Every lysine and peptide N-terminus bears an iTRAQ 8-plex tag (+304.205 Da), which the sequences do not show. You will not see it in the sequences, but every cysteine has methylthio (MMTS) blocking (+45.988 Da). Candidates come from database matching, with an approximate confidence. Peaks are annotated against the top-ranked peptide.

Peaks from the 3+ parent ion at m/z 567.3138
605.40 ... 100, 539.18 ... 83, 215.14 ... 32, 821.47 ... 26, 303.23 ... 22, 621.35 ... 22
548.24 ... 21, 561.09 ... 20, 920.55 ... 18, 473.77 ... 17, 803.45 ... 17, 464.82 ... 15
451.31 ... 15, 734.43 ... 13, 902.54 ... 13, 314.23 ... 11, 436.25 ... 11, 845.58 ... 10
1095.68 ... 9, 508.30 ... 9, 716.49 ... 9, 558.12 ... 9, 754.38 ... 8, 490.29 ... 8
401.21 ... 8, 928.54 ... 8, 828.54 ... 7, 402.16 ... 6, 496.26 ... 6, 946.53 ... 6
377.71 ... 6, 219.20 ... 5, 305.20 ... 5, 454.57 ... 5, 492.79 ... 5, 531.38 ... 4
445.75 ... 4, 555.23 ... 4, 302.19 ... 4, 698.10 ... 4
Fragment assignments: 451.31 = y1 +K; 508.30 = y2 +G; 605.40 = y3 +P; 303.23 = y3(2+); 754.38 = y4 +C; 377.71 = y4(2+); 492.79 = y6(2+) +ET; 490.29 = b2 +AN; 302.19 = b3(2+) +L; 716.49 = b4 +L; 845.58 = b5 +E; 946.53 = b6 +T; 473.77 = b6(2+); 1095.68 = b7 +C; 548.24 = b7(2+); 828.54 = b5-NH3; 928.54 = b6-H2O; 464.82 = b6-H2O(2+); 539.18 = b7-H2O(2+)
Sequences that fit: {"ANLLETCPGK": 0.99}
Molecular formula: C59[13C]14H126N18[15N]2O21S2
Cleavages seen: 8 of 9
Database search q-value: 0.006
Order taken from the database: A1-N2

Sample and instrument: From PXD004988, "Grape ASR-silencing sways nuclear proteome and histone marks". The origin of the sample is Vitis vinifera. Sample conditions: strain: 41B embryogenic cell line; material: nuclei of embryogenic suspension cells; medium: half-strength MS medium with glycerol, maltose and naphthoxyacetic acid; extract: NaCl fraction (nucleosolic proteins); itraq mix: wild type (4 channels) and VvMSA-RNAi (4 channels). Enzyme: trypsin. Spectrometer: LTQ Orbitrap Velos. Fragments were measured at unit resolution, so match them within 0.5 m/z.